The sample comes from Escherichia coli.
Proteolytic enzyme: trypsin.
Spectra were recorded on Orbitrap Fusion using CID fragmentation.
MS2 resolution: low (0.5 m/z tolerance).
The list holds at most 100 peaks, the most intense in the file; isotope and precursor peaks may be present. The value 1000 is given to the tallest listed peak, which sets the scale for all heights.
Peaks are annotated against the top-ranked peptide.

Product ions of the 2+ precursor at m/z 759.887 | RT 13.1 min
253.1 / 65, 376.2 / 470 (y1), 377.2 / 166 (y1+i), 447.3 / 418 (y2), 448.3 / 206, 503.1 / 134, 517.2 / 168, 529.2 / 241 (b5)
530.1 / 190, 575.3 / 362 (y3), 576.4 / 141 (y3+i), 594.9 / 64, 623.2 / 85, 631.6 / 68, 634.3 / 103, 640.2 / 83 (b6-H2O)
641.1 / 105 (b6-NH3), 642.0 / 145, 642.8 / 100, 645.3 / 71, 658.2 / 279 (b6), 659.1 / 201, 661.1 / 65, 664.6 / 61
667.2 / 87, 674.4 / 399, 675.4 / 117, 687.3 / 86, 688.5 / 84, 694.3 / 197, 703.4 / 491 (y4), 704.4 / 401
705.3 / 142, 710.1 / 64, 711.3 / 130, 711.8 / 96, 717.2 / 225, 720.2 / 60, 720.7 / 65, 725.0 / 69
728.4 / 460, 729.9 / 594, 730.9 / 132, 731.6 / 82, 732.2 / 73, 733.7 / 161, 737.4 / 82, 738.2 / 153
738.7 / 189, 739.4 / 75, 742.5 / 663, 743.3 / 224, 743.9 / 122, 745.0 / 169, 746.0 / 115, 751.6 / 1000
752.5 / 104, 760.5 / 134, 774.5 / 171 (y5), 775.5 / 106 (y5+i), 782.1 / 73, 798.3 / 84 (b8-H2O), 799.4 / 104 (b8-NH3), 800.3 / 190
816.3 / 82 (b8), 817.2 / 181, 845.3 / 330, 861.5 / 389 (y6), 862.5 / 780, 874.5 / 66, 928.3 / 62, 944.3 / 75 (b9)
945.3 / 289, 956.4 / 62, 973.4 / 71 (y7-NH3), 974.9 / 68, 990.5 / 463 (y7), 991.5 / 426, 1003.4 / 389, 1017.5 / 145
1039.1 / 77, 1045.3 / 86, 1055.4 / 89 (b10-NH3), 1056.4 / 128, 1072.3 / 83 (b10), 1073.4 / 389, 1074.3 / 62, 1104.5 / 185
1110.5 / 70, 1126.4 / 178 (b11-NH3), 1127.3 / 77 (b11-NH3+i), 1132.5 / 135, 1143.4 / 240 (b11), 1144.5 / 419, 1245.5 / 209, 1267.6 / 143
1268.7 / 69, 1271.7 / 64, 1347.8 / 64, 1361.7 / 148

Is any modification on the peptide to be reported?
Yes. What should be reported: a TMT 6/10/11-plex tag on K12.

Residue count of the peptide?
Residues: 12.

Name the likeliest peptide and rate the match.
DADNLESAQQAK(tmt) (confidence 99%)